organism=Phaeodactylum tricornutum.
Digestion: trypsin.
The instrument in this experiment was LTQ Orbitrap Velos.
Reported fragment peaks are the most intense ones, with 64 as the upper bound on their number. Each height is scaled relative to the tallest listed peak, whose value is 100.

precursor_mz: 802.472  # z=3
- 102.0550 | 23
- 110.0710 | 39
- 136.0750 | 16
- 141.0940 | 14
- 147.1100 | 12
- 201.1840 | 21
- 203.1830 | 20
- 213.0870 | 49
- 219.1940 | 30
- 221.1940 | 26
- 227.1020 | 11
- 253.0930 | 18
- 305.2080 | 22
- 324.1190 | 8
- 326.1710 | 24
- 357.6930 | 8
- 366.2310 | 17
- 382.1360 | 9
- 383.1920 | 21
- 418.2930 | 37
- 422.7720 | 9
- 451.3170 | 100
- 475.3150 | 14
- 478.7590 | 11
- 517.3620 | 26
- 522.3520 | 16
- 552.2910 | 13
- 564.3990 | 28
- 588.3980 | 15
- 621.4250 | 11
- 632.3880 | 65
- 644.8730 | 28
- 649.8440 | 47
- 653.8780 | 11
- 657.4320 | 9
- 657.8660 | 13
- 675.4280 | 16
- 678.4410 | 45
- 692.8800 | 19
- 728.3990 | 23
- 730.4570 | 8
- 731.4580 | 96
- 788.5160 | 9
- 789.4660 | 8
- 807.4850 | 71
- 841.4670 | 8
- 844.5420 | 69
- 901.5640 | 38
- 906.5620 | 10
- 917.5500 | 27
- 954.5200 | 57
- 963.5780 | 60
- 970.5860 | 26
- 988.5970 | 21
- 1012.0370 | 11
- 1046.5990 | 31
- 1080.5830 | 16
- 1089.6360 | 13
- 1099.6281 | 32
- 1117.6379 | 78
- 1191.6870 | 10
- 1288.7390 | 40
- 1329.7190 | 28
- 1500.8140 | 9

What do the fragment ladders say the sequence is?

The precursor's neutral mass is 2404.394 Da, given m/z 802.472 and charge 3+.

y ions, from the C-terminus, starting at water plus a proton (19.018):
y1 451.3170: +432.2992 = K(+304.21)
y2 564.3990: +113.0820 = L/I
y3 678.4410: +114.0420 = N
y4 807.4850: +129.0440 = E
y5 906.5620: +99.0770 = V
y6 963.5780: +57.0160 = G
y8 1191.6870: +228.1090 = a gap (could be D + L/I, or E + V, or M + P, in either order)
y9 1288.7390: +97.0520 = P
Gap between the last y ion and the whole peptide (MH+): 1116.66 = a gap that this step does not resolve

The b-ion series, read from the N-terminus, with a start of 1.007 (one proton):
b1 418.2930: +417.2857 = L/I with the terminal +304.21
b2 517.3620: +99.0690 = V
b3 632.3880: +115.0260 = D
b4 731.4580: +99.0700 = V
b5 844.5420: +113.0840 = L/I
b6 901.5640: +57.0220 = G
b7 988.5970: +87.0330 = S
b8 1117.6379: +129.0409 = E
b10 1329.7190: +212.0811 = a gap (could be D + P, in either order)

Between the cleavages of b 1329.7190 and y 1191.6870, by the precursor mass: 115.00 = D
Between the cleavages of b 1329.7190 and y 963.5780, by the precursor mass: 113.11 = L/I

(itraq8)-IVDVIGSEPDLGVENLK(itraq8), calculated mass 2404.367 Da, is the peptide that was matched. The ladders do not distinguish L from I.

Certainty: 0.90
Labelled peaks: 451.3170 -> y1+; 731.4580 -> b4+; 1117.6379 -> b8+; 807.4850 -> y4+; 844.5420 -> b5+; 632.3880 -> b3+; 963.5780 -> y6+; 213.0870 -> int. PD; 678.4410 -> y3+; 1288.7390 -> y9+; 901.5640 -> b6+; 418.2930 -> b1+; 1099.6281 -> b8-H2O+; 1329.7190 -> b10+; 644.8730 -> y9++; 564.3990 -> y2+; 517.3620 -> b2+; 970.5860 -> b7-H2O+; 326.1710 -> int. PDL; 102.0550 -> imm(E); 383.1920 -> int. PDLG; 988.5970 -> b7+; 1089.6360 -> a8+; 227.1020 -> int. EP; 906.5620 -> y5+; 1191.6870 -> y8+